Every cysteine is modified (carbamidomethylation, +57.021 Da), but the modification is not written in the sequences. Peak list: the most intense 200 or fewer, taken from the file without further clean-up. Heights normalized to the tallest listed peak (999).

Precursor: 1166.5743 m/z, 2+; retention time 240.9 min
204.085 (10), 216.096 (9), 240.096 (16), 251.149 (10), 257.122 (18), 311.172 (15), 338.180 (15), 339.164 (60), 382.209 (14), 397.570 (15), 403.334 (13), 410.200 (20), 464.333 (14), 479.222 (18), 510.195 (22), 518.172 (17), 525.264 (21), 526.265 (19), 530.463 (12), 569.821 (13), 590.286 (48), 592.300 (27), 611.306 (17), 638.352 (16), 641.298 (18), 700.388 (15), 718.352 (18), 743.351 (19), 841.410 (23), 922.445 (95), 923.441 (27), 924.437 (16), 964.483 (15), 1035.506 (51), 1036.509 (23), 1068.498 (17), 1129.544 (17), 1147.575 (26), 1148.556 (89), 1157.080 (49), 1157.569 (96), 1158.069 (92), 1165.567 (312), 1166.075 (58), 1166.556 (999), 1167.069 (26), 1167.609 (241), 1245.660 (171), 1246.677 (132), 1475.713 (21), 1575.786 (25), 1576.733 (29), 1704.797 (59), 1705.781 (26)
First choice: QQVASLETNDPILGFQATNER as its M+1 isotope
Assignment confidence: 0.85
Could also be: anything else 0.15
PTMs: none | Formula: C99H159N29O36 | Monoisotopic mass: 2330.1503 Da | Explained intensity: 30% | Bond coverage: 8 of 20 | Taxon: Homo sapiens | Neutral mass: 2331.134 Da (M+1 peak)
Assigned peaks: 216.10 is TN internal | 240.10 is b2-NH3 | 257.12 is b2 | 338.18 is b3-H2O | 339.16 is b3-NH3 | 410.20 is b4-NH3 | 590.29 is y5 | 718.35 is y6 | 922.45 is y8 | 923.44 is y8 isotope | 924.44 is y8 2nd isotope | 1035.51 is y9 | 1036.51 is y9 isotope | 1068.50 is b10-H2O | 1157.08 is p-H2O++ | 1157.57 is p-NH3++ | 1158.07 is p-NH3++ isotope | 1166.08 is p++ | 1245.66 is y11 | 1575.79 is y14 | 1704.80 is y15

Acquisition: Sampled organism(s): Homo sapiens. Recorded for this sample: material: cell lysate tryptic digest; method: 1D RP UHPLC-MS/MS, 480 min gradient. Protease for the digest: trypsin. Fragmentation | HCD.